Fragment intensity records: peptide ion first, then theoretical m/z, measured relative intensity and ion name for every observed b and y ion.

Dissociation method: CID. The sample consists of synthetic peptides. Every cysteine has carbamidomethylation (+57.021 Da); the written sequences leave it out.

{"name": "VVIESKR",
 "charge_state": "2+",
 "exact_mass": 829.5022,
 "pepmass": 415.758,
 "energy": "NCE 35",
 "mz": [175.119,199.144,260.148,303.214,312.228,316.690,366.224,390.246,441.271,519.289,528.303,632.373,656.398,731.441],
 "y": [70,280,48,18,39,759,277,137,23,268,9,1000,13,37],
 "annotation": ["y1+","b2+","y4++","y2+","b3+","y5++","y6++","y3+","b4+","y4+","b5+","y5+","b6+","y6+"]}

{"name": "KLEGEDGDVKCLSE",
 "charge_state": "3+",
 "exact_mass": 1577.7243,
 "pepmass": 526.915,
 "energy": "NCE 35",
 "mz": [148.060,186.118,235.092,242.186,279.150,318.655,336.664,348.177,365.174,368.189,371.229,422.688,425.702,428.250,454.213,472.222,508.207,511.727,536.269,557.293,604.759,616.285,636.302,669.280,672.827,716.343,725.822,729.341,735.371,844.368,850.398,907.419,943.437,1071.532],
 "y": [4,1,93,3,1,4,1,4,4,29,10,38,8,2,10,117,25,6,5,14,5,33,131,4,417,1000,6,6,21,66,5,1,33,1],
 "annotation": ["y1+","b3++","y2+","b2+","b5++","y5++","b6++","y3+","b7++","y6++","b3+","b8++","y7++","b4+","y8++","b9++","y4+","y9++","b10++","b5+","y11++","b11++","y5+","y12++","b12++","b13++","y13++","b7+","y6+","b8+","y7+","y8+","b9+","b10+"]}

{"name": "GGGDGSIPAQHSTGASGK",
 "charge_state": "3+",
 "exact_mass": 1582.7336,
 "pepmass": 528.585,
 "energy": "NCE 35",
 "mz": [172.072,204.134,210.116,287.099,304.156,344.120,362.203,419.225,431.152,436.715,472.233,489.225,520.760,544.236,577.302,583.265,607.305,611.776,620.818,641.289,647.295,649.328,690.811,706.842,719.321,735.353,744.363,840.385,872.422,943.459,1040.512],
 "y": [34,2,1,137,4,36,8,19,65,73,63,23,1000,261,478,6,18,18,297,20,15,710,12,228,125,163,39,30,8,3,7],
 "annotation": ["b3+","y2+","y5++","b4+","y7++","b5+","y4+","y5+","b6+","y9++","y10++","b11++","y11++","b7+","y12++","b13++","y7+","b14++","y13++","b8+","b15++","y14++","b16++","y15++","b17++","y16++","y8+","b10+","y9+","y10+","y11+"]}

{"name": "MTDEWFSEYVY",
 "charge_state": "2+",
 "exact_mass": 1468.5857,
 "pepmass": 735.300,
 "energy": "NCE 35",
 "mz": [233.095,281.150,348.122,444.213,477.165,573.255,660.288,663.244,807.356,810.313,897.345,993.435,1026.387,1122.478,1189.451,1288.519],
 "y": [16,153,15,184,267,174,750,391,391,694,158,176,343,11,669,1000],
 "annotation": ["b2+","y2+","b3+","y3+","b4+","y4+","y5+","b5+","y6+","b6+","b7+","y7+","b8+","y8+","b9+","b10+"]}

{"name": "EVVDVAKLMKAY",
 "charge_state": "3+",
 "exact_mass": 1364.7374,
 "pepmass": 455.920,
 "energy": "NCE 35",
 "mz": [182.081,229.118,253.118,256.630,313.173,328.187,377.220,381.213,412.739,462.273,512.254,519.786,542.282,557.320,569.320,618.855,625.338,741.414,753.433,824.470,985.539,1038.565],
 "y": [27,6,8,16,86,2,128,40,626,243,172,1000,1,1,632,2,80,1,1,1,1,1],
 "annotation": ["y1+","b2+","y2+","y4++","y5++","b3+","y6++","y3+","y7++","y8++","y4+","y9++","b5+","b10++","y10++","y11++","y5+","b7+","y6+","y7+","b9+","y9+"]}